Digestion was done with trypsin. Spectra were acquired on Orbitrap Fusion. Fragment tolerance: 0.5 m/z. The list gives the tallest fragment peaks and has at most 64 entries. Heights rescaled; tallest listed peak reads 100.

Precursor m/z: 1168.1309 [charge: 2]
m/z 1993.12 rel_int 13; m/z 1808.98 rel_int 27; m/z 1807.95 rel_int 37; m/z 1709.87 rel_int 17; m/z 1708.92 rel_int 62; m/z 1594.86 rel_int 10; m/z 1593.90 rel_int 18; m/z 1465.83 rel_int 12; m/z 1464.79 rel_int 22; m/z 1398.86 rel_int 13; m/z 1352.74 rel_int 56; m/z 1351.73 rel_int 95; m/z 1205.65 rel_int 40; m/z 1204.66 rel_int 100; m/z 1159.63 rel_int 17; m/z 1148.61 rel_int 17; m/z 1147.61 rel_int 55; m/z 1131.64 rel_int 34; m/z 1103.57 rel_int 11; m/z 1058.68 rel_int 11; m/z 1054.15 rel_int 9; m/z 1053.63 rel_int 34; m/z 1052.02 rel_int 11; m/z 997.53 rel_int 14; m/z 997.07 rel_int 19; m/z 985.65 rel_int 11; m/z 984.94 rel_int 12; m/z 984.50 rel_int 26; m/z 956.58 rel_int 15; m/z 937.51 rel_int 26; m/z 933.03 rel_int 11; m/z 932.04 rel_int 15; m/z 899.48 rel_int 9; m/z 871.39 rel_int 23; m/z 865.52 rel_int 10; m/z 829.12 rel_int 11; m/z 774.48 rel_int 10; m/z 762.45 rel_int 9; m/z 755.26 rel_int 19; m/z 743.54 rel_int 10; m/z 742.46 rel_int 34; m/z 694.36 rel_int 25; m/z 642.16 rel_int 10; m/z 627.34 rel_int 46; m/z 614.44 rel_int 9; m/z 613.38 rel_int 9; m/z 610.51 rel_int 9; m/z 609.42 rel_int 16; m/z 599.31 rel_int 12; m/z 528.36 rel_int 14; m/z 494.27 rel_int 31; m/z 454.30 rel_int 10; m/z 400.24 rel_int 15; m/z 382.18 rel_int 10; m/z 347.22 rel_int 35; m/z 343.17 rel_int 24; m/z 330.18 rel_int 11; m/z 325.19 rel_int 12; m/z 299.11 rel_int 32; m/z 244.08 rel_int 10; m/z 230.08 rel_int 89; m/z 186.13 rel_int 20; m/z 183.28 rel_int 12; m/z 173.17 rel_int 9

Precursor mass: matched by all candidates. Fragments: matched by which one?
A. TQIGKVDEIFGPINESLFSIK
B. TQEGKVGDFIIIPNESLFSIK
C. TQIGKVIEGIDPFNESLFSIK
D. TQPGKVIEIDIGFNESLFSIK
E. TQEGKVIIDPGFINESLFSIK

A. Matches among the b and y ions: 24 for A, 8 for B, 15 for C, 8 for D and 11 for E.

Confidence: very high
Fragment ions: y3 = 347.22, y4 = 494.27, y6 = 694.36, y8 = 937.51, y10 = 1147.61, y11 = 1204.66, y12 = 1351.73, y13 = 1464.79, y14 = 1593.90, y15 = 1708.92, y16 = 1807.95, y18 = 1993.12, y18++ = 997.07, y19++ = 1053.63, b2 = 230.08, b3 = 343.17, b4 = 400.24, b5 = 528.36, b6 = 627.34, b7 = 742.46, b8 = 871.39, b9 = 984.50, b10 = 1131.64, b13 = 1398.86, y3-NH3 = 330.18, b3-H2O = 325.19, b4-H2O = 382.18, b6-H2O = 609.42, a6 = 599.31, a9 = 956.58, a10 = 1103.57, b6-H2O 13C = 610.51, b7 13C = 743.54, y10 13C = 1148.61, y11 13C = 1205.65, y12 13C = 1352.74, y13 13C = 1465.83, y14 13C = 1594.86, y15 13C = 1709.87, y16 13C = 1808.98